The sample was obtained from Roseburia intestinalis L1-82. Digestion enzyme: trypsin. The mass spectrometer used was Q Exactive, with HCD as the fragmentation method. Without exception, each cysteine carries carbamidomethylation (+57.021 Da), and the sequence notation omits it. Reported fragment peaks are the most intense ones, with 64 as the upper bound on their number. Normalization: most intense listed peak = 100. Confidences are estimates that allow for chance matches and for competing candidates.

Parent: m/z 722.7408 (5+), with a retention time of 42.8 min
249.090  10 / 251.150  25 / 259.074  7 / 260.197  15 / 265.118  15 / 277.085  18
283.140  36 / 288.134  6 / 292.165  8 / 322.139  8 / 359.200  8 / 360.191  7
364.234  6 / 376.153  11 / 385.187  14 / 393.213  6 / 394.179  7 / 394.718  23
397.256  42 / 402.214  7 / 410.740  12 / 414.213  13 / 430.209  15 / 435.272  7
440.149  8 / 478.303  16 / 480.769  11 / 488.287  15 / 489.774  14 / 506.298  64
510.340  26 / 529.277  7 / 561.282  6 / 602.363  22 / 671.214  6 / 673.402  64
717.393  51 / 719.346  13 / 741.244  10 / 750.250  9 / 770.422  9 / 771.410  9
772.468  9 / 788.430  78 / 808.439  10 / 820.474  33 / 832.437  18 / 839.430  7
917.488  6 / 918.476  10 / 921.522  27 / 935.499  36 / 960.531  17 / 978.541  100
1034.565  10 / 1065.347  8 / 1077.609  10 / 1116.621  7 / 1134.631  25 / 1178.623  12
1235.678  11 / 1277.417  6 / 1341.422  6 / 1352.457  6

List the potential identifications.
KYTIPNAFVM(ox)EYEEHM(ox)DDETGVGTFYLHIK (secure, 99%)

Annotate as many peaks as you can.
249.090 is int. M(ox)E-CO | 251.150 is int. LH | 259.074 is int. M(ox)E-H2O | 260.197 is y2 | 265.118 is int. YT | 277.085 is int. M(ox)E | 283.140 is int. PNA | 292.165 is b2 | 359.200 is b6^2+ | 364.234 is int. LHI | 376.153 is int. VM(ox)E | 393.213 is b3 | 394.179 is int. FVM(ox) | 394.718 is b7^2+ | 397.256 is y3 | 410.740 is y6^2+ | 414.213 is int. YLH | 430.209 is int. PNAF | 440.149 is int. M(ox)EY | 478.303 is a4 | 480.769 is y8-H2O^2+ | 488.287 is b4-H2O | 489.774 is y8^2+ | 506.298 is b4 | 510.340 is y4 | 529.277 is int. PNAFV | 561.282 is int. FYLH | 673.402 is y5 | 717.393 is b6 | 770.422 is b7-H2O | 771.410 is b7-NH3 | 788.430 is b7 | 820.474 is y6 | 917.488 is b8-H2O | 918.476 is b8-NH3 | 921.522 is y7 | 935.499 is b8 | 960.531 is y8-H2O | 978.541 is y8 | 1034.565 is b9 | 1077.609 is y9 | 1116.621 is y10-H2O | 1134.631 is y10 | 1235.678 is y11